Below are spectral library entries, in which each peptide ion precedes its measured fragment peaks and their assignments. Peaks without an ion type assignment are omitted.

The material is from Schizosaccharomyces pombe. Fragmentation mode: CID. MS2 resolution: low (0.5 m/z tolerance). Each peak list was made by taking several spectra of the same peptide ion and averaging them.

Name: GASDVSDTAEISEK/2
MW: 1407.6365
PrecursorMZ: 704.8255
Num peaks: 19
363.1 28 y3
412.1 14 b5-H2O
430.1 31 b5
476.4 16 y4
517.1 11 b6
605.3 16 y5
631.9 32 b7 or y12-H2O^2+
695.7 23 prec-H2O^2+
777.5 9 y7
804.2 12 b9
892.7 31 y8
915.4 9 b10-H2O
961.4 11 y9-H2O
979.3 100 y9
980.4 23 y9 isotope
1046.2 37 b11
1047.2 11 b11 isotope
1078.3 15 y10
1079.5 13 y10 isotope
Confidence in the match: very high

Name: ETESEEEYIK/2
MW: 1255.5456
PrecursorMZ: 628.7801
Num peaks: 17
260.3 11 y2
342.1 15 b3-H2O
423.3 28 y3
429.2 13 b4-H2O
513.8 7 y8^2+
552.3 35 y4
558.2 14 b5-H2O
576.3 5 b5
619.9 17 prec-H2O^2+
681.3 100 y5
682.4 12 y5 isotope
810.4 33 y6
816.2 19 b7-H2O
879.5 8 y7-H2O
897.4 63 y7
898.4 9 y7 isotope
1026.5 14 y8
Confidence in the match: very high

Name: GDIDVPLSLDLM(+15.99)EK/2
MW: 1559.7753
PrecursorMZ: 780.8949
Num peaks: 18
401.3 2 b4
423.3 2 y3
472.3 5 a5
482.3 3 b5-H2O
500.3 26 b5
501.2 3 b5 isotope
536.3 2 y4
651.3 7 y5
694.9 2 y12^2+
764.5 4 y6
765.5 2 y6 isotope
851.5 5 y7
910.4 4 b9
1061.5 100 y9
1062.6 16 y9 isotope
1138.6 2 b11
1160.7 3 y10
1275.6 2 y11
Confidence in the match: very high

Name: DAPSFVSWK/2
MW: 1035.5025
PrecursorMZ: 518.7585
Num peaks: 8
187.1 1 b2
416.8 2 y7-H2O^2+
420.3 3 y3
425.9 100 y7^2+
666.4 2 y5
753.5 2 y6
850.5 10 y7
851.5 5 y7 isotope
Confidence in the match: very high

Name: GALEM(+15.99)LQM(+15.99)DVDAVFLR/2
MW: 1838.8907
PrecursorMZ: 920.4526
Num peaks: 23
435.3 94 y3
436.4 13 y3 isotope
534.4 22 y4
605.4 18 y5
720.5 24 y6
721.4 6 y6 isotope
856.5 11 y14^2+
906.4 12 b8
934.4 11 y8
1021.3 11 b9
1081.5 21 y9
1082.5 5 y9 isotope
1120.4 17 b10
1209.6 12 y10
1235.6 11 b11
1288.6 8 b12-H2O
1306.7 15 b12
1307.8 6 b12 isotope
1322.6 12 y11
1405.6 100 b13
1406.7 42 b13 isotope
1469.6 6 y12
1665.8 17 b15
Confidence in the match: very high